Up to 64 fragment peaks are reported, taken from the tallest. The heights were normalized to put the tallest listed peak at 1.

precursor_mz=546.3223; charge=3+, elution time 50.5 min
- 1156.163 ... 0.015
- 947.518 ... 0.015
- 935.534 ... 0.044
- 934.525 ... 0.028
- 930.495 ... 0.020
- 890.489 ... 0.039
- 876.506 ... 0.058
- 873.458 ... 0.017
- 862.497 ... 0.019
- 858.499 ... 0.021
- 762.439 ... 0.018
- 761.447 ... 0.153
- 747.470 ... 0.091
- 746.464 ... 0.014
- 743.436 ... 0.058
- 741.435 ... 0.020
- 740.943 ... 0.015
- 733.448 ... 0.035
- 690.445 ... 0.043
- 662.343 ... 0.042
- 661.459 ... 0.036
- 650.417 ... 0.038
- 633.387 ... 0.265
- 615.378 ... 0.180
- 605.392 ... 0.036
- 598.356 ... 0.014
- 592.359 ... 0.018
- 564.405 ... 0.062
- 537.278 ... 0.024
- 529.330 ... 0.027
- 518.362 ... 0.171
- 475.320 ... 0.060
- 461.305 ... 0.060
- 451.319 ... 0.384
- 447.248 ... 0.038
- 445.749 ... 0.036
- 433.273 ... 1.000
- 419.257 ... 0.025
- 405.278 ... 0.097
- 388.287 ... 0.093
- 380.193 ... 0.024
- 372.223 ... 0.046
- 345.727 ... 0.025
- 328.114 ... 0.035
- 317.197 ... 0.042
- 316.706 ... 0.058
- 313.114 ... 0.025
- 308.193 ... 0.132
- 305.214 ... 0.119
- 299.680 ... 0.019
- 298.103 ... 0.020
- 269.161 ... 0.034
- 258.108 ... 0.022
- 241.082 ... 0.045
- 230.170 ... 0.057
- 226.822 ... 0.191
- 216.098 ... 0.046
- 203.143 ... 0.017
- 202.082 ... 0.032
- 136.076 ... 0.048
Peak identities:
| m/z | ion |
|---|---|
| 451.319 | y1 |
| 564.405 | y2 |
| 690.445 | y4 |
| 345.727 | y4^2+ |
| 747.470 | y5 |
| 876.506 | y6 |
| 433.273 | b1 |
| 633.387 | b3 |
| 761.447 | b4 |
| 890.489 | b5 |
| 947.518 | b6 |
| 858.499 | y6-H2O |
| 529.330 | b2-NH3 |
| 615.378 | b3-H2O |
| 743.436 | b4-H2O |
| 873.458 | b5-NH3 |
| 930.495 | b6-NH3 |
| 405.278 | a1 |
| 518.362 | a2 |
| 605.392 | a3 |
| 733.448 | a4 |
| 862.497 | a5 |
| 216.098 | internal SQ |
| 258.108 | internal QE |
| 313.114 | internal EGGS(-18.01) |
| 305.214 | intact tag |
Top hit: (+304.21)-QLSQEGGS(-18.01)LK(+304.21)
Certainty: 90%
Modifications: a TMTpro tag on the N-terminus, dehydration on S8 and a TMTpro tag on K10
Mass error: +0.6 ppm
Matched intensity: 68%
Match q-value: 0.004
Measured neutral mass: 1635.945 Da

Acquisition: Proteins were subjected to digestion with trypsin. These spectra were measured on Orbitrap Fusion Lumos.